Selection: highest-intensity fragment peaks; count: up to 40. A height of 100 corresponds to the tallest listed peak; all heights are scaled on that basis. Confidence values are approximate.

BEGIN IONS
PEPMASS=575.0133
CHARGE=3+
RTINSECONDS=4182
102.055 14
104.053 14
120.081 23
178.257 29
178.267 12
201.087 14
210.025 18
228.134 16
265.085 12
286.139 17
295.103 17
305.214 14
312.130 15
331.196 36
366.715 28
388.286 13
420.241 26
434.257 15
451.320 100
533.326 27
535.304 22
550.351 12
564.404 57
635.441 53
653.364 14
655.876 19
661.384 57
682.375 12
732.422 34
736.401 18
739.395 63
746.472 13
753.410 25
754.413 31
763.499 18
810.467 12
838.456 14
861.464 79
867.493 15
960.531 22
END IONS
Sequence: (+304.21)-DLQAEVQALK(+304.21) 99%
PTMs: a TMTpro tag on the N-terminus and a TMTpro tag on K10; Molecular formula: C64[13C]14H133N15[15N]4O23; Monoisotopic mass: 1722.0173 Da; Share of listed intensity explained: 52%; Bond coverage: 9 of 9; Protein: Filamin-A-interacting protein 1 (Filip1, Q9CS72); Residues: 719-728; Organism: Mus musculus; Observed mass: 1722.018 Da; Residues whose order the peaks leave open: none
Peaks accounted for: 102.06 (E immonium) | 201.09 (internal AE) | 228.13 (internal VQ) | 305.21 (whole tag) | 420.24 (b1) | 451.32 (y1) | 533.33 (b2) | 564.40 (y2) | 635.44 (y3) | 661.38 (b3) | 732.42 (b4) | 746.47 (y4-NH3) | 763.50 (y4) | 861.46 (b5) | 960.53 (b6)

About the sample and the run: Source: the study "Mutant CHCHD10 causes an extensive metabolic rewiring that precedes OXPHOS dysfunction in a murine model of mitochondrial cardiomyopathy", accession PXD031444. In terms of species, the sample is from Mus musculus. Sample conditions: material: heart. Proteins were proteolysed with trypsin. How were the spectra acquired? On Orbitrap Fusion Lumos, using HCD.